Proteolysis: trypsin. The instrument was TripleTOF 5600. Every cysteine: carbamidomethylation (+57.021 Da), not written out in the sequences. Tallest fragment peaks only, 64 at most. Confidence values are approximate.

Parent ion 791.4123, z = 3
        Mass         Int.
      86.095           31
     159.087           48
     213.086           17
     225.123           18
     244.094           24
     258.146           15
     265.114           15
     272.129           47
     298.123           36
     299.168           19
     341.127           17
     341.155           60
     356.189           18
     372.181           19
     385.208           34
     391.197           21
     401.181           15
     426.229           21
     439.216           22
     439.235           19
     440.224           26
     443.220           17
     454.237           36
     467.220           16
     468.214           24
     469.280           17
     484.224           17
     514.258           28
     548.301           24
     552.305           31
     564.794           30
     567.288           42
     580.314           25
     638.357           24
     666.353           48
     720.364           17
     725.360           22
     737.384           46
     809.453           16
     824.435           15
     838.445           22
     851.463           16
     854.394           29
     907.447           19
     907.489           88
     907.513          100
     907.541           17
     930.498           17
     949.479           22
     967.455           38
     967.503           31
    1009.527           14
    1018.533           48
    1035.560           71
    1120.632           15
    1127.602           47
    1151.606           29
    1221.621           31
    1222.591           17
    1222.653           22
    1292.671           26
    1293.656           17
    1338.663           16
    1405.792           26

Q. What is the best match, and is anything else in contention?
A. AAELEPDQLLAWQGLANLYEK (confidence 99%)

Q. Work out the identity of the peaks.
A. y8 907.489; y9 1035.560; y5 666.353; y9-NH3 1018.533; b3 272.129; y6 737.384; b9 967.455; b4 385.208; imm. L/I 86.095; y10 1221.621; y4 552.305; b8 854.394; b11 1151.606; b5 514.258; y11 1292.671; int PDQLLA 638.357; b9-H2O 949.479; y3 439.216; int NLY 391.197; int ELE 372.181; y6-NH3 720.364; y2-H2O 258.146